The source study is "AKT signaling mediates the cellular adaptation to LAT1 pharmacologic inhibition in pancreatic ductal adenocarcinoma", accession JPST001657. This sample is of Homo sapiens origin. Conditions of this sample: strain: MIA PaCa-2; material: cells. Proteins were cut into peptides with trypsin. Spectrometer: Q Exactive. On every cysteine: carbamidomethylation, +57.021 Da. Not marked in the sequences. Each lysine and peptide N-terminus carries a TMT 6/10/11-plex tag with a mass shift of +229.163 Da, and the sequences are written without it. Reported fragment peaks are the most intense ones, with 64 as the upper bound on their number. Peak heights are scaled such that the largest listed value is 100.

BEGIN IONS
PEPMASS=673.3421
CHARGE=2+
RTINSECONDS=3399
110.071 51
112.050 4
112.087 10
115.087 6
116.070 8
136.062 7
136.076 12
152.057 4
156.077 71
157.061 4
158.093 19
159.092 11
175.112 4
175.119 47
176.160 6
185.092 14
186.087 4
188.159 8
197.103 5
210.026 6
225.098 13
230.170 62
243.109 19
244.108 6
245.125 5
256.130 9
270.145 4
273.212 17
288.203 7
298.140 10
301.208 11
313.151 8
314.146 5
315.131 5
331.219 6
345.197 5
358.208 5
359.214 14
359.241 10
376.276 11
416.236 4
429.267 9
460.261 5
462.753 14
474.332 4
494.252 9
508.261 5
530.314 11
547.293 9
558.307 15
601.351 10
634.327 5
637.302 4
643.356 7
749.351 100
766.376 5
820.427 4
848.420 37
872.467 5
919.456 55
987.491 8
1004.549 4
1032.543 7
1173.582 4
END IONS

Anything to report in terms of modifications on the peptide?
Negative.

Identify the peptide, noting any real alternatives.
ETSSDVALASH (confidence 99%)

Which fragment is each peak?
y1: 156.08
y2: 243.11
y3: 314.15
b1: 359.21
b2: 460.26
b3: 547.29
b4: 634.33
b5: 749.35
b6: 848.42
b7: 919.46
b8: 1032.54
y2-H2O: 225.10
a1: 331.22
a6: 820.43
a8: 1004.55
Imm-H: 110.07
tag ion: 230.17

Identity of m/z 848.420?
You are looking at b6 at m/z 848.420, which corresponds to the first 6 residues (ETSSDV), charge 1+.

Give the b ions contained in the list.
b1, b2, b3, b4, b5, b6, b7 and b8.

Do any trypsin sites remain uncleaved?
No.

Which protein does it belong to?
DNA fragmentation factor subunit alpha (DFFA, O00273), residues 230 to 240.